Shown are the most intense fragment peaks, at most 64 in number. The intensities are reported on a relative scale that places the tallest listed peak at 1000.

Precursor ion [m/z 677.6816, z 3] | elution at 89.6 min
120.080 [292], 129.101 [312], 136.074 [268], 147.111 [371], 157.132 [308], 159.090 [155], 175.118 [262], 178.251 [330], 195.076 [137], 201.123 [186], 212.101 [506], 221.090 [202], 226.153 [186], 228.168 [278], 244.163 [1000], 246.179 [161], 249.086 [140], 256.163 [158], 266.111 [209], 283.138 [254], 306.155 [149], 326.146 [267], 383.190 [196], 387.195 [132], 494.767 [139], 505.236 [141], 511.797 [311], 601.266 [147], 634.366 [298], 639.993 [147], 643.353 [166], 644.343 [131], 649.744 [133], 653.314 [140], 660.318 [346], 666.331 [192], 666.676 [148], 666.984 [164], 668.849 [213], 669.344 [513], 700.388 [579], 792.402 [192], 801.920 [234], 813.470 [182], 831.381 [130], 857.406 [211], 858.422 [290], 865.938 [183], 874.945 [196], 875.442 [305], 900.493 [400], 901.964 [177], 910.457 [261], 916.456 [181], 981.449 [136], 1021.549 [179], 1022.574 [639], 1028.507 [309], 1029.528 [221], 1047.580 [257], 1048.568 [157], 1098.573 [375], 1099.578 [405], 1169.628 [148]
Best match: NPAFQTSHTFSIGSQALPK (90%)
Calculated monoisotopic mass: 2030.0221 Da; Backbone bonds with an ion: 9 of 18; Neutral mass: 2030.023 Da
What each peak is:
120.080 [292] <imm. F>, 129.101 [312] <y1-H2O>, 136.074 [268] <n/a>, 147.111 [371] <y1>, 157.132 [308] <n/a>, 159.090 [155] <n/a>, 175.118 [262] <n/a>, 178.251 [330] <n/a>, 195.076 [137] <b2-NH3>, 201.123 [186] <n/a>, 212.101 [506] <b2>, 221.090 [202] <n/a>, 226.153 [186] <y2-H2O>, 228.168 [278] <n/a>, 244.163 [1000] <y2>, 246.179 [161] <n/a>, 249.086 [140] <n/a>, 256.163 [158] <n/a>, 266.111 [209] <b3-NH3>, 283.138 [254] <b3>, 306.155 [149] <n/a>, 326.146 [267] <n/a>, 383.190 [196] <n/a>, 387.195 [132] <n/a>, 494.767 [139] <n/a>, 505.236 [141] <n/a>, 511.797 [311] <n/a>, 601.266 [147] <b11-NH3(2+)>, 634.366 [298] <n/a>, 639.993 [147] <n/a>, 643.353 [166] <y12(2+)>, 644.343 [131] <n/a>, 649.744 [133] <n/a>, 653.314 [140] <n/a>, 660.318 [346] <n/a>, 666.331 [192] <b12(2+)>, 666.676 [148] <n/a>, 666.984 [164] <n/a>, 668.849 [213] <n/a>, 669.344 [513] <n/a>, 700.388 [579] <y7>, 792.402 [192] <y15-H2O(2+)>, 801.920 [234] <n/a>, 813.470 [182] <y8>, 831.381 [130] <n/a>, 857.406 [211] <n/a>, 858.422 [290] <n/a>, 865.938 [183] <y16-H2O(2+)>, 874.945 [196] <y16(2+)>, 875.442 [305] <y16(2+) isotope>, 900.493 [400] <y9>, 901.964 [177] <y17-NH3(2+)>, 910.457 [261] <y17(2+)>, 916.456 [181] <n/a>, 981.449 [136] <n/a>, 1021.549 [179] <n/a>, 1022.574 [639] <n/a>, 1028.507 [309] <n/a>, 1029.528 [221] <n/a>, 1047.580 [257] <y10>, 1048.568 [157] <n/a>, 1098.573 [375] <n/a>, 1099.578 [405] <n/a>, 1169.628 [148] <n/a>

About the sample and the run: Sample details: organism: Saccharomyces cerevisiae. Cleavage enzyme: trypsin. The fragmentation method was HCD.